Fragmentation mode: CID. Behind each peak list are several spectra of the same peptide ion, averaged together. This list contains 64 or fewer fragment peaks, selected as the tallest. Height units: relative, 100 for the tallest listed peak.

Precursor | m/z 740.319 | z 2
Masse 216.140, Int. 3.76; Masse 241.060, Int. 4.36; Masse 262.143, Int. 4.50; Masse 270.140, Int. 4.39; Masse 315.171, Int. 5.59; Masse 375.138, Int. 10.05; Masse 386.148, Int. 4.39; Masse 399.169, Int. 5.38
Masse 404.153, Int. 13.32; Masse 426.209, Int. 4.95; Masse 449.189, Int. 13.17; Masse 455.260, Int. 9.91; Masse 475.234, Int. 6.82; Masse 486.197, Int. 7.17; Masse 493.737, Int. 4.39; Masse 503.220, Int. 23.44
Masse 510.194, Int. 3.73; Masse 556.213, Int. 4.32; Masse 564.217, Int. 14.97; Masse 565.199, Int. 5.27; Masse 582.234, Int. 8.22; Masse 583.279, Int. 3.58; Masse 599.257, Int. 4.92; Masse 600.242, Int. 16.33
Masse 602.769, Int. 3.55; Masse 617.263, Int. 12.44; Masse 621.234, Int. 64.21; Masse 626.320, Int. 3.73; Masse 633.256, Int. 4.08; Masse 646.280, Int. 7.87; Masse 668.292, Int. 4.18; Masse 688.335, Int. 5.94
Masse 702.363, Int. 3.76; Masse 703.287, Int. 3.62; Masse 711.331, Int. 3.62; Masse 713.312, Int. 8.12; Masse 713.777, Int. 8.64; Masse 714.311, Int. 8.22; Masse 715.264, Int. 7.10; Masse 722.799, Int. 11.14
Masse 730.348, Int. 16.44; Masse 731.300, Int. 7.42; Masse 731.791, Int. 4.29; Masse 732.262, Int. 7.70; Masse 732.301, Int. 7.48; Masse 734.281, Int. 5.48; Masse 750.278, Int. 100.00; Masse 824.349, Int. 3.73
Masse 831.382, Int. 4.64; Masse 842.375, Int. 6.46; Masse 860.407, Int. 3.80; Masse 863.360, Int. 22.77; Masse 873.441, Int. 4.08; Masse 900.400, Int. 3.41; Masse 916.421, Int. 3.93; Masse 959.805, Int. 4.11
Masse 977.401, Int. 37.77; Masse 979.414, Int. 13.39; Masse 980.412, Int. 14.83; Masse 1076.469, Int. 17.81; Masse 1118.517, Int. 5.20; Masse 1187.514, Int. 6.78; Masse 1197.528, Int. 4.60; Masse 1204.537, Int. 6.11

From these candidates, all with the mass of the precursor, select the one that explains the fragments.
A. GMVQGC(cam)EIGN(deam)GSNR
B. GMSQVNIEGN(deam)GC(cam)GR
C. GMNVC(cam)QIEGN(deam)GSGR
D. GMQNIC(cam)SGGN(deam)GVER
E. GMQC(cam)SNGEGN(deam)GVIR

Answer: B, GMSQVNIEGN(deam)GC(cam)GR.

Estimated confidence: 99%
Assigned peaks:
375.138: y3-NH3
386.148: b4-H2O
404.153: b4
449.189: y4
455.260: int QVNI
475.234: a5
486.197: b5-NH3
503.220: b5
564.217: y5
599.257: b6-H2O
600.242: b6-NH3
602.769: y11(2+)
617.263: b6
621.234: y6
646.280: y12(2+)
702.363: a7
703.287: y13-NH3(2+)
713.312: b7-NH3
730.348: b7
731.300: prec-H2O(2+)
731.791: prec-NH3(2+)
732.262: y7-H2O
732.301: prec-NH3(2+)+i
750.278: y7
842.375: b8-NH3
863.360: y8
916.421: b9
977.401: y9
1076.469: y10
1187.514: y11-NH3
1204.537: y11